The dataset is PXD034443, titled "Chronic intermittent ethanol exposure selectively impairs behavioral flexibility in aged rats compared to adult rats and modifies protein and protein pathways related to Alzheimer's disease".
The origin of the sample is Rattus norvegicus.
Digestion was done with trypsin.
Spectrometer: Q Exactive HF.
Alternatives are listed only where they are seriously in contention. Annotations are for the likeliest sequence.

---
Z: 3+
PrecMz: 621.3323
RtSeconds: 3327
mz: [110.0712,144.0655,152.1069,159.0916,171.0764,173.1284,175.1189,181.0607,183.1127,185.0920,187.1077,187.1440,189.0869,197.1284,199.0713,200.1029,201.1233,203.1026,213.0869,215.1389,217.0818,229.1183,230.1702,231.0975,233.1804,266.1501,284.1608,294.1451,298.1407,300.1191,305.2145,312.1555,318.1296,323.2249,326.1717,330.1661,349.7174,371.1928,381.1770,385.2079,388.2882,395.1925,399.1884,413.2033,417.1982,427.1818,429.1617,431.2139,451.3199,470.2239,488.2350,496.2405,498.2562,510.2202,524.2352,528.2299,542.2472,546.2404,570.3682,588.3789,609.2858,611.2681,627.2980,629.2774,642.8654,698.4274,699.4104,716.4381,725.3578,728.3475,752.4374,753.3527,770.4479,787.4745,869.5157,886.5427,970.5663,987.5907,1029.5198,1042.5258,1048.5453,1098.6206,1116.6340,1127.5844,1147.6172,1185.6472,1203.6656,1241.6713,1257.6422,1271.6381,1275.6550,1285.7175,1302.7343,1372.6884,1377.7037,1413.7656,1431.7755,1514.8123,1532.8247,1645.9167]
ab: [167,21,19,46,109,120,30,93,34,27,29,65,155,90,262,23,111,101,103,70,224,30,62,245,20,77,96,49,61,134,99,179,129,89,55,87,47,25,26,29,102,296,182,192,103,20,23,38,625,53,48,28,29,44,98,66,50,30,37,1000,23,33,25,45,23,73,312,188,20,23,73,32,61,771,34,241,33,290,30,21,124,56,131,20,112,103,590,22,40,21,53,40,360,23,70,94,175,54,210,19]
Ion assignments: 110.07 = imm H, 173.13 = int(SL-CO), 183.11 = int(SL-H2O), 187.11 = int(VS), 187.14 = int(LT-CO), 189.09 = a2, 197.13 = int(LT-H2O), 199.07 = b2-H2O, 200.10 = int(AQ), 201.12 = int(SL), 203.10 = int(TE-CO), 213.09 = int(TE-H2O), 215.14 = int(LT), 217.08 = b2, 229.12 = int(EV), 231.10 = int(TE), 300.12 = int(SET-H2O), 305.21 = cleaved tag, 312.16 = b3-H2O, 318.13 = int(SET), 330.17 = b3, 413.20 = b4-H2O, 417.20 = int(TEVS), 431.21 = b4, 451.32 = y1, 542.25 = b5-H2O, 570.37 = y2-H2O, 588.38 = y2, 642.87 = y9-H2O++, 698.43 = y3-H2O, 699.41 = y3-NH3, 716.44 = y3, 728.35 = b7-H2O, 770.45 = y4-NH3, 787.47 = y4, 869.52 = y5-NH3, 886.54 = y5, 970.57 = y6-NH3, 987.59 = y6, 1098.62 = y7-H2O, 1116.63 = y7, 1185.65 = y8-H2O, 1203.67 = y8, 1285.72 = y9-NH3, 1302.73 = y9, 1413.77 = y10-H2O, 1431.78 = y10, 1514.81 = y11-H2O, 1532.82 = y11, 1645.92 = y12
Potential peptides:
  ESLTEVSETVAQHK[TMTpro]: secure, 99%
Modifications: a TMTpro tag on K14
Molecular formula: C73[13C]7H133N19[15N]2O29
Mass error: -0.2 ppm
Matched intensity: 75%
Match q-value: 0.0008
Source protein: Reticulon-4 (Rtn4, Q9JK11)
Protein's organism: Rattus norvegicus
Measured neutral mass: 1860.975 Da
Stretches of unproven order: E1-S2